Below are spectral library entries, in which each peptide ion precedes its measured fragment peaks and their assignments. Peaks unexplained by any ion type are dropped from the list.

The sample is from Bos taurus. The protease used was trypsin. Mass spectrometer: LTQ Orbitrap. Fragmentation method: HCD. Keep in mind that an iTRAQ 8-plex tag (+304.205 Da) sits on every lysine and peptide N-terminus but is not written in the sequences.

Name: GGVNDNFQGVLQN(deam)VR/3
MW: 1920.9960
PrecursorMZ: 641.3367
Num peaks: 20
175.119 21 y1
230.077 10 internal ND
274.187 91 y2
305.210 17 cleaved tag
362.231 25 b1
389.215 12 y3
419.252 41 b2
490.327 17 a3
517.270 21 y4
518.324 41 b3
630.357 47 y5
632.365 28 b4
729.432 16 y6
747.391 39 b5
786.447 100 y7
861.434 67 b6
897.484 19 y8-NH3
914.506 30 y8
1008.502 12 b7
1061.577 8 y9
Confidence in the match: 99%

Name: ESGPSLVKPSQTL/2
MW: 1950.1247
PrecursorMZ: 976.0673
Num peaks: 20
295.140 15 internal PSQ-H2O
305.210 29 cleaved tag
313.150 13 internal PSQ
406.260 10 a1
414.198 11 internal PSQT
434.252 100 b1
493.290 11 a2
503.275 10 b2-H2O
521.285 30 b2
527.277 11 y5-H2O
545.294 26 y5
560.290 10 b3-H2O
578.305 33 b3
703.921 42 b8++
734.393 10 a5
744.380 16 b5-H2O
762.390 32 b5
847.479 35 a6
857.467 31 b6-H2O
875.474 64 b6
Confidence in the match: 99%

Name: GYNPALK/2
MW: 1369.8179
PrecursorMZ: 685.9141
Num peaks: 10
362.231 46 b1
451.317 52 y1
497.299 30 a2
525.294 35 b2
564.401 18 y2
639.338 100 b3
732.488 40 y4
779.428 13 a5
807.426 36 b5
920.509 19 b6
Confidence in the match: 95%